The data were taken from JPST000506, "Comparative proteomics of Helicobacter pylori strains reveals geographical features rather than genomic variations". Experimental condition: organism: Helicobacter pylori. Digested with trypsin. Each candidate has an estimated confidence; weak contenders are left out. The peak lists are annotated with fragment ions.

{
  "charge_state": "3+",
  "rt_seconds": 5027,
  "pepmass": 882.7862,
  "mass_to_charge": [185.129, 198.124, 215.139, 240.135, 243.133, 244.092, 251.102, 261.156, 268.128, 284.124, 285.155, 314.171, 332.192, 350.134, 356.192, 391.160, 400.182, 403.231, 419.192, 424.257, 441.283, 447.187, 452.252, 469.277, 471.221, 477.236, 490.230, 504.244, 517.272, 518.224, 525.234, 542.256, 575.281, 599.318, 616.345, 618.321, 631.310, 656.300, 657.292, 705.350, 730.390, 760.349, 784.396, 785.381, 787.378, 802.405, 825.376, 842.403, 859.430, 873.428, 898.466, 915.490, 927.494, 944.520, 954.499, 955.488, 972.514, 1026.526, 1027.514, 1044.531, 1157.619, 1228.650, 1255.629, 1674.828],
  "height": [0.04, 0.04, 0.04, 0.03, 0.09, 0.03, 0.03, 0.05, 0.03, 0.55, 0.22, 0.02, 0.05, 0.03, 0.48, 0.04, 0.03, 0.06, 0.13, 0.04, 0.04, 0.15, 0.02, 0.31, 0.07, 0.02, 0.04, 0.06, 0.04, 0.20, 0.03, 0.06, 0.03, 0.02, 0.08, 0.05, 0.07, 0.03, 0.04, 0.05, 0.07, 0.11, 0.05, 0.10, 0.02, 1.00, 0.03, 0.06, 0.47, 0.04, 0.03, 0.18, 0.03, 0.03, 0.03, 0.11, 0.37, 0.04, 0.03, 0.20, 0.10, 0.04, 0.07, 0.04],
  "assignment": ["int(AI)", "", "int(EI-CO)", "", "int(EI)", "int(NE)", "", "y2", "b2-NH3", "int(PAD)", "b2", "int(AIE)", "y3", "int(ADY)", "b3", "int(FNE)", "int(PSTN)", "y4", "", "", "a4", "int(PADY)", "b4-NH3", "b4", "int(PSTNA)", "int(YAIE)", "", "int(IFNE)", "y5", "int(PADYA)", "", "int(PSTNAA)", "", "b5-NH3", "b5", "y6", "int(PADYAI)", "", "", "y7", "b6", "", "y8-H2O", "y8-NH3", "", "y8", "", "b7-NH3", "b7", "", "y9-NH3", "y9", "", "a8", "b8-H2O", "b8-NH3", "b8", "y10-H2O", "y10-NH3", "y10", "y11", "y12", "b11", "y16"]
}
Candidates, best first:
1) [Carbamidomethyl]-LNAIFNEIPADYAIELPSTNAANK (0.70)
Neutral mass: 2645.337 Da